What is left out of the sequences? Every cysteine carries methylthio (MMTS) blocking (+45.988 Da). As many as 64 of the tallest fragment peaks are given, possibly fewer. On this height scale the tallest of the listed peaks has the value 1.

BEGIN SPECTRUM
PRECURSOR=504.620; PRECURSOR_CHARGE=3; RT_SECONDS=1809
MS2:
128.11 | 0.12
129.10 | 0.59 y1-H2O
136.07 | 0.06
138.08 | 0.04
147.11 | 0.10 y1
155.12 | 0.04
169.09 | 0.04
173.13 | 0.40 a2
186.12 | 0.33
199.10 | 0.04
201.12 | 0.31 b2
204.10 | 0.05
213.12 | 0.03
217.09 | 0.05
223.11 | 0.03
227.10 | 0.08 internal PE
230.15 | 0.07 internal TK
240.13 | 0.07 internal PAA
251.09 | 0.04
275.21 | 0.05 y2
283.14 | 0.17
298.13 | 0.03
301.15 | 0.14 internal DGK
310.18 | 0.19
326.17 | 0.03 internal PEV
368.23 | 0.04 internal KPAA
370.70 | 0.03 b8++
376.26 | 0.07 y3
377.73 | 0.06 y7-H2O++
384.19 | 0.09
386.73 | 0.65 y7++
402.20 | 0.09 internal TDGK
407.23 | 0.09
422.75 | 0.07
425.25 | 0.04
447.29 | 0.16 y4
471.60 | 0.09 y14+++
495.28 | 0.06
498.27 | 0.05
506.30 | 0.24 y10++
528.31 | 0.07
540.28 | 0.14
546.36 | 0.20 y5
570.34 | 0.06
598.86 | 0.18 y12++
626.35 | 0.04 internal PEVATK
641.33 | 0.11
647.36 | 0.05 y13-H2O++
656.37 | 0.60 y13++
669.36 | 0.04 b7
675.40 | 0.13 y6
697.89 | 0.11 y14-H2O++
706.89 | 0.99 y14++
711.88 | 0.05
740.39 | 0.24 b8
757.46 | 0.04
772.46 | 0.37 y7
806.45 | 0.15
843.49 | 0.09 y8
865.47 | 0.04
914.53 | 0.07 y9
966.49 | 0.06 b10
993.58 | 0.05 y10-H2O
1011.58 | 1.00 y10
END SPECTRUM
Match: VTDGKPAAPEVATKK (0.99)
Mods: none
Theoretical neutral mass: 1510.8355 Da
Explained intensity: 76%
Cleavages seen: 13 of 14
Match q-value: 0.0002
Protein match: DUF4794 domain-containing protein (HPBE_LOCUS426, A0A183F2Q1)
Protein positions: 229-243
Organism: Heligmosomoides polygyrus

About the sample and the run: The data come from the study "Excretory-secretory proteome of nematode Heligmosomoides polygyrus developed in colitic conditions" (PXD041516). This one is from Heligmosomoides polygyrus bakeri. Experimental condition: material: excretory-secretory products; time: L4 stage (6 days post infection). Proteolysis: trypsin. The measurements were made on LTQ Orbitrap Elite.